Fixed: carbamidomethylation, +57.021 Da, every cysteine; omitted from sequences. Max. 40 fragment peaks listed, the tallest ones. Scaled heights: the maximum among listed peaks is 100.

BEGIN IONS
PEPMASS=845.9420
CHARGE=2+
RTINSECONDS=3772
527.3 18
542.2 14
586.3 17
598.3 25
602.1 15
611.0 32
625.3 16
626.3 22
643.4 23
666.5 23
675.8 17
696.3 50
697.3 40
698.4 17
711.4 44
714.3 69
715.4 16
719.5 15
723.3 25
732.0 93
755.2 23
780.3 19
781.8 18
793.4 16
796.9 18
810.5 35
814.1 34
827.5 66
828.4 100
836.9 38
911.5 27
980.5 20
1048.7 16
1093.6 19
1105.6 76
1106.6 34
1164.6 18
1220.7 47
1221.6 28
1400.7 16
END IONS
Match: VELEN[Deamidated]GHTVLAHVSGK
Conf.: secure
Modifications: deamidation on N5; Calculated mass: 1689.8686 Da; Precursor error: +0.5 ppm; Share of listed intensity explained: 59%; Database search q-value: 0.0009; Species: Thermaerobacillus caldiproteolyticus; Measured neutral mass: 1689.869 Da
Fragment matches: 732.0 -> y14^2 | 1105.6 -> y11 | 1220.7 -> y12 | 711.4 -> y7 | 836.9 -> precursor-H2O^2 | 810.5 -> y8 | 1106.6 -> y11 M+1 | 611.0 -> y12^2 | 1221.6 -> y12 M+1 | 911.5 -> y9 | 598.3 -> y6 | 643.4 -> b6 | 666.5 -> y13-H2O^2 | 626.3 -> b6-NH3 | 980.5 -> b9 | 780.3 -> b7 | 1093.6 -> b10 | 1164.6 -> b11 | 527.3 -> y5 | 586.3 -> b5 | 675.8 -> y13^2 | 625.3 -> b6-H2O | 793.4 -> y8-NH3 | 1048.7 -> y10 | 1400.7 -> b13

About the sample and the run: Taxon: Thermaerobacillus caldiproteolyticus. Sample details: strain: 1A02591; material: culture supernatant (secretome); medium: casein medium (0.3% casein, 0.2% yeast extract, artificial seawater, pH 7.5); time: 12 h growth at 55°C; extract: TCA/acetone precipitated proteins, trypsin digest; genome: JAEILW000000000. Cleavage enzyme: trypsin. How were the spectra acquired? On LTQ Orbitrap Elite, using CID. Fragment masses are of low resolution, good to about 0.5 m/z.